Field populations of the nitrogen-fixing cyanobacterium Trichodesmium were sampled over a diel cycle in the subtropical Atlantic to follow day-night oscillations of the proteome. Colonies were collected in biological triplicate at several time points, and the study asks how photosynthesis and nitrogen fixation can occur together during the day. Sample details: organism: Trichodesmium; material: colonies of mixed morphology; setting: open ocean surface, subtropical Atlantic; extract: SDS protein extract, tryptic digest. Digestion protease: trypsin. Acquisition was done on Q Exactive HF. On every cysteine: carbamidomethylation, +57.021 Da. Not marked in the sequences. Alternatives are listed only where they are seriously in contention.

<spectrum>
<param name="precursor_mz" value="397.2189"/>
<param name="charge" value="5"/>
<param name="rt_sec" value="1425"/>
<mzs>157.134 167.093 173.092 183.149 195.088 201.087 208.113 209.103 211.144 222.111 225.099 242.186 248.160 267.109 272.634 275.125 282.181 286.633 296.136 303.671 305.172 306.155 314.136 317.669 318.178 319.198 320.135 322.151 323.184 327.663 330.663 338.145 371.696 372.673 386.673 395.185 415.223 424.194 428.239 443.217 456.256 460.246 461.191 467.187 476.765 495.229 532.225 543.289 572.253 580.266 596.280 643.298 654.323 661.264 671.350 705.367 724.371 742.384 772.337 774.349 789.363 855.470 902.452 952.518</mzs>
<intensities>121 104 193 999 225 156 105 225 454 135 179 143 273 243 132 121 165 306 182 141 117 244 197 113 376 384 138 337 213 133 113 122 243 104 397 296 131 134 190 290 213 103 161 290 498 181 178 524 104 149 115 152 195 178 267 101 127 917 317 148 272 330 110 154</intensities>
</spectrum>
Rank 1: KGHHEAELKPLAQSHATK, 0.80; or KGHHEAEIKPLAQSHATK, 0.10
Precursor neutral mass: 1981.058 Da
What each peak is (best match): 167.093 = GH-CO internal | 173.092 = AT internal | 183.149 = PL-CO internal | 195.088 = GH internal | 201.087 = EA internal | 209.103 = HA internal | 211.144 = PL internal | 222.111 = b4-NH3^2 | 225.099 = SH internal | 242.186 = LK internal | 248.160 = y2 | 267.109 = HE internal | 275.125 = HH internal | 282.181 = PLA internal | 286.633 = b5-NH3^2 | 296.136 = SHA internal | 305.172 = b3-H2O | 306.155 = b3-NH3 | 318.178 = y9^3 | 319.198 = y3 | 320.135 = HEA-H2O internal | 322.151 = b6-NH3^2 | 323.184 = b3 | 327.663 = y6-NH3^2 | 330.663 = b6^2 | 338.145 = HEA internal | 371.696 = y7^2 | 386.673 = b7-NH3^2 | 395.185 = b7^2 | 424.194 = AQSH internal | 428.239 = y8^2 | 443.217 = b4-NH3 | 456.256 = y4 | 460.246 = b4 | 461.191 = GHHE internal | 467.187 = HEAE internal | 476.765 = y9^2 | 543.289 = y5 | 572.253 = b5-NH3 | 643.298 = b6-NH3 | 654.323 = y6-NH3 | 671.350 = y6 | 724.371 = y7-H2O | 742.384 = y7 | 772.337 = b7-NH3 | 789.363 = b7 | 855.470 = y8 | 902.452 = b8 | 952.518 = y9